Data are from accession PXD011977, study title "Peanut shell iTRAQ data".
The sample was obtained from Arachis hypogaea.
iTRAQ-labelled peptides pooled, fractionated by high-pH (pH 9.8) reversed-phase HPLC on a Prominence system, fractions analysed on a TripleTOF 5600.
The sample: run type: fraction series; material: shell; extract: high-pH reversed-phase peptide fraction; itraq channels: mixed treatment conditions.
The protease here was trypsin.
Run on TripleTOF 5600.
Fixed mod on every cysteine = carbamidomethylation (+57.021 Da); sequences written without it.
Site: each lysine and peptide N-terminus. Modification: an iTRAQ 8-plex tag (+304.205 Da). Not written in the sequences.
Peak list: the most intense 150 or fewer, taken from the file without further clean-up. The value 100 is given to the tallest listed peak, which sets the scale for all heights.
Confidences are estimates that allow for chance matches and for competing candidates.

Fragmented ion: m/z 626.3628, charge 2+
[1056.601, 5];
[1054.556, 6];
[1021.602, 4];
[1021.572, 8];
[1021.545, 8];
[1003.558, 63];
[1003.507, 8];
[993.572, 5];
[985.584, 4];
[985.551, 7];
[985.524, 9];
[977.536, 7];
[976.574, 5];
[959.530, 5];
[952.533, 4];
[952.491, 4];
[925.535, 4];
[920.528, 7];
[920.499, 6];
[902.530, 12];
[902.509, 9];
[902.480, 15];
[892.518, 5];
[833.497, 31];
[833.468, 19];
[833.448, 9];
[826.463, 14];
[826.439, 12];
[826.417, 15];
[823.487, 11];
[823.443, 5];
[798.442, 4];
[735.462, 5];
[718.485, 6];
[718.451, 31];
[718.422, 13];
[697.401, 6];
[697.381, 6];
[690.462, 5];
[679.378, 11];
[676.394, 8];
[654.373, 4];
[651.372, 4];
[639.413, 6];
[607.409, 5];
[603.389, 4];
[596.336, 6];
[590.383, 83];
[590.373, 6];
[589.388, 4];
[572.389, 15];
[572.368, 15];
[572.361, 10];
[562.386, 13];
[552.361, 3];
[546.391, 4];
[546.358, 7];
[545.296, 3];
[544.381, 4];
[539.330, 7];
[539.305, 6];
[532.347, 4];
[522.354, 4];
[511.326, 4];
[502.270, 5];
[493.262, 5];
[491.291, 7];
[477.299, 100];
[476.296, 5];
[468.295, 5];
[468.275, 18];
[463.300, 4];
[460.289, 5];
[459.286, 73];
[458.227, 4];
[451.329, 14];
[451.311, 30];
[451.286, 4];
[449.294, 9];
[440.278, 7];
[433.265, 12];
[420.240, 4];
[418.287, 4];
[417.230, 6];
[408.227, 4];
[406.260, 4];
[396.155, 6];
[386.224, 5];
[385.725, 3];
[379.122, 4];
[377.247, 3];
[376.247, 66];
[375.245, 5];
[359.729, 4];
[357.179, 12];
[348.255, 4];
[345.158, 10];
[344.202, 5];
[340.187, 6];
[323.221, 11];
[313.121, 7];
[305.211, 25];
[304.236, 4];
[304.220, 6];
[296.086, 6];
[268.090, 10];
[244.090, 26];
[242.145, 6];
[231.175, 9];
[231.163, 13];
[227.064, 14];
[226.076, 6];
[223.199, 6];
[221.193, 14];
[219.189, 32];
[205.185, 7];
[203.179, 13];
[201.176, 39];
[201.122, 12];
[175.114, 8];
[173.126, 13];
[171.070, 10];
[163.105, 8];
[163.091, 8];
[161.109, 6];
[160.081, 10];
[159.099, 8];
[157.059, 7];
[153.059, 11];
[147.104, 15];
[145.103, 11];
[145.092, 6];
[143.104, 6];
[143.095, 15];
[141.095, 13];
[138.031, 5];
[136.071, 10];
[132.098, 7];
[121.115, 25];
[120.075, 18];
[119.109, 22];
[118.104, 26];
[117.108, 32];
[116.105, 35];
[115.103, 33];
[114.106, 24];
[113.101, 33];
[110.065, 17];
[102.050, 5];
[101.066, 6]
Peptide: ATIQDSTVI
Estimated probability: 99%
Alternative assignments: none found
Modifications: only the fixed ones
Elemental formula: C47[13C]7H94N13[15N]O19
Calculated monoisotopic mass: 1250.7025 Da
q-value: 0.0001
Protein's organism: Arachis hypogaea
Neutral mass: 1250.711 Da
Residues whose order the peaks leave open: V8-I9
Peak labels: 113.10 = reporter ion | 114.11 = reporter ion | 115.10 = reporter ion | 116.11 = reporter ion | 117.11 = reporter ion | 118.10 = reporter ion | 119.11 = reporter ion | 121.12 = reporter ion | 305.21 = intact tag | 348.26 = a1 | 357.18 = internal IQD | 376.25 = b1 | 377.25 = b1 13C | 458.23 = internal TIQD | 459.29 = b2-H2O | 460.29 = b2-H2O 13C | 477.30 = b2 | 562.39 = a3 | 572.37 = b3-H2O | 590.38 = b3 | 718.45 = b4 | 833.47 = b5 | 902.48 = b6-H2O | 920.50 = b6 | 1021.55 = b7